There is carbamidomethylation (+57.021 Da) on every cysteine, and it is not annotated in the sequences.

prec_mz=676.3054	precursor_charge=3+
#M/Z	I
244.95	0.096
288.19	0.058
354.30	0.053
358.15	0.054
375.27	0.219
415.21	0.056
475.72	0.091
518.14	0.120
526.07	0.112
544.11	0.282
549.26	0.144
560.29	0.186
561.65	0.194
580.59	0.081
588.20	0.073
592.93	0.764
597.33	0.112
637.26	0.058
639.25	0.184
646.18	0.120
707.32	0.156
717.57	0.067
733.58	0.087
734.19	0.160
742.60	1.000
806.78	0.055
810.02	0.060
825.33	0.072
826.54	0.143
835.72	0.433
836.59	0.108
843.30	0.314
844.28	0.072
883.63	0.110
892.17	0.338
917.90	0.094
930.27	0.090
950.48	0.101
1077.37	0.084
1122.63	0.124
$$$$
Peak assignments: 742.60 -> y13++, 592.93 -> y10++, 835.72 -> y15++, 892.17 -> y16++, 843.30 -> b8, 544.11 -> b5, 375.27 -> y3, 560.29 -> y5, 639.25 -> b6-H2O, 734.19 -> b13++, 707.32 -> y6, 549.26 -> y9++, 826.54 -> y15-H2O++ or b15++, 526.07 -> b5-H2O, 950.48 -> y8, 244.95 -> b2, 917.90 -> b17-H2O++, 475.72 -> y8++, 930.27 -> b9, 1077.37 -> b10, 844.28 -> b8 isotope, 825.33 -> b8-H2O, 288.19 -> y2, 415.21 -> b4, 806.78 -> y14++, 354.30 -> y6++
Leading candidate: DELGELGESFNEM[+15.9949]GQSLR
ID confidence: very high
Modifications: oxidation on M13 | Theoretical neutral mass: 2025.8949 Da | Bonds covered: 11 of 17 | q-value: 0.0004 | Species: Bacillus subtilis | Order taken from the database: D1-E2, L6-E8, N11-E12, G14-Q15, L17-R18

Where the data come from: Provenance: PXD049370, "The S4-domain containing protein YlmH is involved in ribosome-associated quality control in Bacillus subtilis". The sample under study is from Bacillus subtilis subsp. subtilis str. 168. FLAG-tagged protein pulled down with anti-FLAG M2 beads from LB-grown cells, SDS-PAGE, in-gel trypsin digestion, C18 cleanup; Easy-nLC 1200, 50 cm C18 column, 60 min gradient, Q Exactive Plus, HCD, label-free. Sample details: strain: 168; material: cells; medium: LB; extract: anti-FLAG affinity pull-down, in-gel tryptic digest. The proteins had been digested by trypsin. Source instrument: Q Exactive Plus. MS2 resolution: low (0.5 m/z tolerance).